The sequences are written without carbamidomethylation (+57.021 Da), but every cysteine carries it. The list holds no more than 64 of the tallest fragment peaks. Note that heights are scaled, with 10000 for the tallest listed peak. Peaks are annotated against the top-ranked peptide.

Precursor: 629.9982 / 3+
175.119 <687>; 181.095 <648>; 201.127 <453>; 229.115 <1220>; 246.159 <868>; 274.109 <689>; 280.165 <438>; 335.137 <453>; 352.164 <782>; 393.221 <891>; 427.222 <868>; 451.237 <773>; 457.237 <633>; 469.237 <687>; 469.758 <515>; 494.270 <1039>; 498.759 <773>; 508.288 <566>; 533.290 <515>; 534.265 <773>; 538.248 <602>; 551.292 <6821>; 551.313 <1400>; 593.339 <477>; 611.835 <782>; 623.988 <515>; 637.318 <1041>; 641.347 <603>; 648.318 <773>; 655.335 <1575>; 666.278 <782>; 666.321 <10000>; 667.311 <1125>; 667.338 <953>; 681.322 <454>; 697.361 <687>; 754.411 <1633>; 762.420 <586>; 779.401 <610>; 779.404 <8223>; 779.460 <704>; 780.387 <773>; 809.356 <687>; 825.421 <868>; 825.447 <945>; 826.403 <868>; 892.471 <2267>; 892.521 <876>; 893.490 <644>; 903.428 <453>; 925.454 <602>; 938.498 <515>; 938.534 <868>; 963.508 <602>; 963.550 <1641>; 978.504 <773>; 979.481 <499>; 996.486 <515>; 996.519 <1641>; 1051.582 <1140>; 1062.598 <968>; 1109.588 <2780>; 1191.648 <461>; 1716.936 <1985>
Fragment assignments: y1 = 175.119 | y2 = 246.159 | y3 = 393.221 | y4 = 494.270 | y5 = 551.292 | y6 = 666.321 | y7 = 779.404 | y8 = 892.471 | y9 = 963.508 | y10 = 1062.598 | y11 = 1191.648 | y16 = 1716.936 | b5 = 469.237 | b7 = 697.361 | b8 = 826.403 | b9 = 925.454 | b10 = 996.486 | b11 = 1109.588 | y5-H2O = 533.290 | y5-NH3 = 534.265 | y6-H2O = 648.318 | b4-H2O = 352.164 | b5-H2O = 451.237 | b8-NH3 = 809.356 | b10-H2O = 978.504 | b10-NH3 = 979.481 | parent-H2O+++ = 623.988 | int(PTVE) = 427.222 | int(PTVEVE) = 655.335
Best match: GNPTVEVEVALIDGTFAR
Estimated probability: 99%
PTMs: none
Molecular formula: C83H134N22O28
Theoretical neutral mass: 1886.9738 Da
Explained intensity: 63%
Bonds covered: 13 of 17
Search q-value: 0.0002
Residues the ladder does not order: G1-N2, P3-V5, E6-V7

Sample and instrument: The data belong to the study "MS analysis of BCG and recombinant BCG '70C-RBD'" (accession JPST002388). Sauton medium cultures; culture filtrate and cell lysate separated by SDS-PAGE; 40 and 60 kDa bands excised, reduced, alkylated, in-gel trypsin digestion; nanoLC on TripleTOF 5600+ in data-dependent mode. Protease used: trypsin. Source instrument: TripleTOF 5600.